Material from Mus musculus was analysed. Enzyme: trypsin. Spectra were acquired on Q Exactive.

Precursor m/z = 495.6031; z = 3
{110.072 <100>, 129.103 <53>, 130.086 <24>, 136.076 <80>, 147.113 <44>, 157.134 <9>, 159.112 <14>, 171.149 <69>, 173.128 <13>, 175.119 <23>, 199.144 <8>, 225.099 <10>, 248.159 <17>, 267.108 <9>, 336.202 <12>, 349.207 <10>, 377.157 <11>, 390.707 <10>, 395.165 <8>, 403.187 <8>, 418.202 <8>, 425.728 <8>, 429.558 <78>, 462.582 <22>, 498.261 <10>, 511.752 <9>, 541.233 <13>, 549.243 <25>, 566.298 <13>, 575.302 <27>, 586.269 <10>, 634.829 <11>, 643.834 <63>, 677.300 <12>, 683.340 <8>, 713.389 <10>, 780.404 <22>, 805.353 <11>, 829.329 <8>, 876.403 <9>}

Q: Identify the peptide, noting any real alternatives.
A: VVHEGLHNHLTTK
How sure: high

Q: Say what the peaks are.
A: 147.113 [y1], 248.159 [y2], 349.207 [y3], 713.389 [y6], 425.728 [y7++], 575.302 [y10++], 643.834 [y11++], 429.558 [y11+++], 462.582 [y12+++], 199.144 [b2], 336.202 [b3], 129.103 [y1-H2O], 130.086 [y1-NH3], 566.298 [y10-H2O++], 634.829 [y11-H2O++], 171.149 [a2], 267.108 [internal HE], 110.072 [immonium H]